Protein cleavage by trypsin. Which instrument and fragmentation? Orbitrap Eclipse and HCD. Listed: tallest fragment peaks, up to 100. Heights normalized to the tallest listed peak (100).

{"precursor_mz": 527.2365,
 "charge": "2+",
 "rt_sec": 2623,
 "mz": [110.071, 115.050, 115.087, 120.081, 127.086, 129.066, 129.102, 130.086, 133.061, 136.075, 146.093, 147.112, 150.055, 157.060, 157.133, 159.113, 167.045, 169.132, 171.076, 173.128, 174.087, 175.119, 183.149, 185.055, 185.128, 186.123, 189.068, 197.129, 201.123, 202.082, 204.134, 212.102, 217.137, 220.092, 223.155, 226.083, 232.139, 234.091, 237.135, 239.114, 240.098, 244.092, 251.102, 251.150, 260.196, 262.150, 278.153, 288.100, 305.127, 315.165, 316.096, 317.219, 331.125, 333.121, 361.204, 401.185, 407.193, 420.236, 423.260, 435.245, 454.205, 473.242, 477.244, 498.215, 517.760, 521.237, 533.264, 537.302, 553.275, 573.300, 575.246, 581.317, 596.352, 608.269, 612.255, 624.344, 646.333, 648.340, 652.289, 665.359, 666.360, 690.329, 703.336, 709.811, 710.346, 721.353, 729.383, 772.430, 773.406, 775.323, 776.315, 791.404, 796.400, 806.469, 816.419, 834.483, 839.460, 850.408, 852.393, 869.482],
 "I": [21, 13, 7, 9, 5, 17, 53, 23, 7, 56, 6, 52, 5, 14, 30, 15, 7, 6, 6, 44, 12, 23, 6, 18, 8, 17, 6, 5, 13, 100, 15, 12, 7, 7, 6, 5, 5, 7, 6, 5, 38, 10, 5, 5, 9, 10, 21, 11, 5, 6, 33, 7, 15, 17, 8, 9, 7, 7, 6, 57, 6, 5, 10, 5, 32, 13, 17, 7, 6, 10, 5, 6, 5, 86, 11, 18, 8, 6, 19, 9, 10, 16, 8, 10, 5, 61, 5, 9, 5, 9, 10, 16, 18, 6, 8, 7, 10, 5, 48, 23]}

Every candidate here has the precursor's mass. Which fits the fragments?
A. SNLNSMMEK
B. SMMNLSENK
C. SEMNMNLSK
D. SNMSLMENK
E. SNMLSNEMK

The answer is E. Matched b and y fragment ions: 5 for A, 1 for B, 1 for C, 6 for D and 10 for E.

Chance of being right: 0.99
Ion assignments:
  202.082 b2
  608.269 y5
  721.353 y6
  129.102 y1-18
  147.112 y1
  852.393 y7
  316.096 b3-17
  130.086 y1-17
  278.153 y2
  185.055 b2-17
  333.121 b3
  331.125 internal SNE
  521.237 y4
  174.087 a2
  776.315 b7
  703.336 y6-18
  407.193 y3
  315.165 internal LSN
  305.127 a3
Probable second peptide in the scan: GGEVLHQEPVGVDSR/3 at m/z 526.93, with b2 115.050, y1 175.119, b3 244.092, y2 262.150, y5 533.264, y7 729.383, b8 850.408